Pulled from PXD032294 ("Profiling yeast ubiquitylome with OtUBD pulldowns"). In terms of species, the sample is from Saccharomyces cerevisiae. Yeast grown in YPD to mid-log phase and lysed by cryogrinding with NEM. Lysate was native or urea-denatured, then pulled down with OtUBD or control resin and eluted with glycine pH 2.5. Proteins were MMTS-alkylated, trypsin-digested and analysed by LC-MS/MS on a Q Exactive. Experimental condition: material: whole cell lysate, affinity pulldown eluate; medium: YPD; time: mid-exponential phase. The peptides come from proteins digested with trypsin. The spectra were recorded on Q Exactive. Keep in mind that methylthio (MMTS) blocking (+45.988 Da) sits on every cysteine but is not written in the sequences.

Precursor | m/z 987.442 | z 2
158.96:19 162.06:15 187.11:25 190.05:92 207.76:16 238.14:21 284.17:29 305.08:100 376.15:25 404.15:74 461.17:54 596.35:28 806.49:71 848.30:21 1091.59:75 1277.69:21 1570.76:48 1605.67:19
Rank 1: (+42.01)-M(+15.99)DVGSCSVGNNPLAQLHK
Estimated confidence: 90%
Calculated mass: 1972.8805 Da
Cleavages seen: 9 of 17
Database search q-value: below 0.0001
Species: Saccharomyces cerevisiae
Residues the ladder does not order: S5-C6, S7-V8, G9-N11, P12-L13, A14-L16, H17-K18
Peak assignments:
a1 162.06
int(SV) 187.11
b1 190.05
y2 284.17
b2 305.08
a3 376.15
b3 404.15
b4 461.17
y5 596.35
y7 806.49
y10 1091.59
y12 1277.69